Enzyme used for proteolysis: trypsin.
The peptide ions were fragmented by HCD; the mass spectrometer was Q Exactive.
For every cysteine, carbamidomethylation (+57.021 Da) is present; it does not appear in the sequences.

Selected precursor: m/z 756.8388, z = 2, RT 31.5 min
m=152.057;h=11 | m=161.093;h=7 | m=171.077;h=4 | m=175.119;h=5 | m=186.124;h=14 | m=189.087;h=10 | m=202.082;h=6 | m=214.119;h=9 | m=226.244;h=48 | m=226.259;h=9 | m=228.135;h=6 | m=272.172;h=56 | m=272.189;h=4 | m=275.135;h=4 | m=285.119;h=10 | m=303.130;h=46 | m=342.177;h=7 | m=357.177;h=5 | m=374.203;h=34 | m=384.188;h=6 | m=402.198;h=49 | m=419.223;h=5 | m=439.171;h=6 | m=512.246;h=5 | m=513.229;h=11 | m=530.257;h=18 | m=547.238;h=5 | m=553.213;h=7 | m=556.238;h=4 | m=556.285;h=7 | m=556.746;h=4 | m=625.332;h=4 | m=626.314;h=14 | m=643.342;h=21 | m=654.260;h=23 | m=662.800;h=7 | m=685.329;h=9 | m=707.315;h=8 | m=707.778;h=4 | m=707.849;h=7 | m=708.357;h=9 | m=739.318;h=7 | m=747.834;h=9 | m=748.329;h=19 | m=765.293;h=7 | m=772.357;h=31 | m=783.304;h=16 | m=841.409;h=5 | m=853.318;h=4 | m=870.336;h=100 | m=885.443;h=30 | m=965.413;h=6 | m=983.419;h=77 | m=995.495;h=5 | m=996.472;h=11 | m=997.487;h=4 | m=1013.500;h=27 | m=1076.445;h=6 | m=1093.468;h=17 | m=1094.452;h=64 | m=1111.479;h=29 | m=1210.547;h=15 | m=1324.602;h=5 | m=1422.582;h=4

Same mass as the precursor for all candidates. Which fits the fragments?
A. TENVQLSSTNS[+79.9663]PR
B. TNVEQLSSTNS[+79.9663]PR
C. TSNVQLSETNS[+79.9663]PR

Best fit: C

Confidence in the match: confident
Identified fragments:
175.119: y1
272.172: y2
439.171: y3
553.213: y4
654.260: y5
783.304: y6
870.336: y7
983.419: y8
1111.479: y9
556.238: y9 2+
1210.547: y10
1324.602: y11
662.800: y11 2+
189.087: b2
303.130: b3
402.198: b4
530.257: b5
643.342: b6
556.285: y5-H3PO4
685.329: y6-H3PO4
765.293: y6-H2O
772.357: y7-H3PO4
885.443: y8-H3PO4
965.413: y8-H2O
1013.500: y9-H3PO4
1093.468: y9-H2O
1094.452: y9-NH3
547.238: y9-H2O 2+
171.077: b2-H2O
285.119: b3-H2O
384.188: b4-H2O
512.246: b5-H2O
513.229: b5-NH3
625.332: b6-H2O
626.314: b6-NH3
841.409: b8-H2O
161.093: a2
275.135: a3
374.203: a4
707.849: precursor-H3PO4 2+
747.834: precursor-H2O 2+
748.329: precursor-NH3 2+
186.124: internal NV-CO
202.082: internal SN
214.119: internal NV
228.135: internal VQ
342.177: internal NVQ
708.357: precursor-H3PO4 2+ iso1